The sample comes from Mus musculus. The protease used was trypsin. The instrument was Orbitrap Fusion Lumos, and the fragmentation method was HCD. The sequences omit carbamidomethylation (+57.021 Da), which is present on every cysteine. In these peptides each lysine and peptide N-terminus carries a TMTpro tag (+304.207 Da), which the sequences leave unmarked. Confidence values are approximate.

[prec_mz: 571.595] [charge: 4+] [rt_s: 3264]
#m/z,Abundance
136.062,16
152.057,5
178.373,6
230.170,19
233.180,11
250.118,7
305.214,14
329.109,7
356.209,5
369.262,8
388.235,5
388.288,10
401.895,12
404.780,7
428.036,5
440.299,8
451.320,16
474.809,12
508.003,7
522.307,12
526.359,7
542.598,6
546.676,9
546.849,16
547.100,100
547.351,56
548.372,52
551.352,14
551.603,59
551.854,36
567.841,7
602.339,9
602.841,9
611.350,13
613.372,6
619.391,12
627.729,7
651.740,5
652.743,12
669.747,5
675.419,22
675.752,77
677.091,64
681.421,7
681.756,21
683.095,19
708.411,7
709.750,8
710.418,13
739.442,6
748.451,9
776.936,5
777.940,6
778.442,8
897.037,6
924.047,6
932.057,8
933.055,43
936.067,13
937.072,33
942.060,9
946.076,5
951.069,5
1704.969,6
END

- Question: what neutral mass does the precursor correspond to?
  It is 2282.351 Da, since (m/z − 1.00728) × 4 gives that value.

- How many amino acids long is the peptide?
  The peptide is 10 residues long.

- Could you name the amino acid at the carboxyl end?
  K (lysine).

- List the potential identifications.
  KAAS[Phospho]GEAKPK - 99%

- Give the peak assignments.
  451.320  y1 +K
548.372  y2 +P
526.359  y4 2+ +AK
619.391  y6 2+ +GE
369.262  b1 2+ +K
404.780  b2 2+ +A
440.299  b3 2+ +A
474.809  b4-H3PO4 2+
567.841  b6-H3PO4 2+
547.100  precursor-H3PO4 4+
305.214  intact tag
547.351  precursor-H3PO4 4+ 13C

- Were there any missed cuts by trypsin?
  1, located after K1.

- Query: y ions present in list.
  y1, y2, y4 and y6.